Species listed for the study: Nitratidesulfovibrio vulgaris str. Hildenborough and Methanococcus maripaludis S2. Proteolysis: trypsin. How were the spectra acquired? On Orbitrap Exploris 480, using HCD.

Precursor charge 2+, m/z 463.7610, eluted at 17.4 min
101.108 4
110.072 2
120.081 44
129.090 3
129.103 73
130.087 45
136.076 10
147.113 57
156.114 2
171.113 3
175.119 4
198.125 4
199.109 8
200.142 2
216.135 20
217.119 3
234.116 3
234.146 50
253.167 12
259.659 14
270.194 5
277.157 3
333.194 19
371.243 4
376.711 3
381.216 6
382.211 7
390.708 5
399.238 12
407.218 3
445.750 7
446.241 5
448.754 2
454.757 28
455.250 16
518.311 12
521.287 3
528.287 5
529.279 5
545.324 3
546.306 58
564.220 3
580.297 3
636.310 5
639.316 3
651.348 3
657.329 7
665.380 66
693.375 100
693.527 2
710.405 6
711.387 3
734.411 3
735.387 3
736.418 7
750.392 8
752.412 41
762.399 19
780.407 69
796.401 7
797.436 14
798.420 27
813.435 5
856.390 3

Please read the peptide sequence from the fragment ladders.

For precursor m/z 463.7610 and charge 2+: neutral mass 925.507 Da.

Take water plus a proton (19.018) as the start and read the y series from the C-terminus:
y1 147.113: +128.095 = K
y2 234.146: +87.033 = S
y3 381.216: +147.070 = F
y4 528.287: +147.071 = F
y5 657.329: +129.042 = E
y6 813.435: +156.106 = R
Last y ion to MH+: 113.08 = L/I

b ladder as read from the N-terminus, with a proton (1.007) as the base:
b2 270.194: +269.187 = possibly L/I + R (order not shown)
b3 399.238: +129.044 = E
b4 546.306: +147.068 = F
b5 693.375: +147.069 = F
b6 780.407: +87.032 = S
From the last b ion to the whole peptide (MH+ - H2O): 128.10 = K

For the matched peptide, IREFFSK, the calculated mass is 925.502 Da. The ladders do not distinguish L from I.

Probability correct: 99%
Assignments: 101.108 = imm K; 120.081 = imm F; 129.103 = y1-H2O; 130.087 = y1-NH3; 147.113 = y1; 216.135 = y2-H2O; 217.119 = y2-NH3; 234.146 = y2; 253.167 = b2-NH3; 270.194 = b2; 371.243 = a3; 381.216 = y3; 382.211 = b3-NH3; 390.708 = b6++; 399.238 = b3; 407.218 = y6++; 454.757 = precursor-H2O++; 455.250 = precursor-NH3++; 518.311 = a4; 528.287 = y4; 529.279 = b4-NH3; 546.306 = b4; 639.316 = y5-H2O; 657.329 = y5; 665.380 = a5; 693.375 = b5; 752.412 = a6; 762.399 = b6-H2O; 780.407 = b6; 796.401 = y6-NH3; 813.435 = y6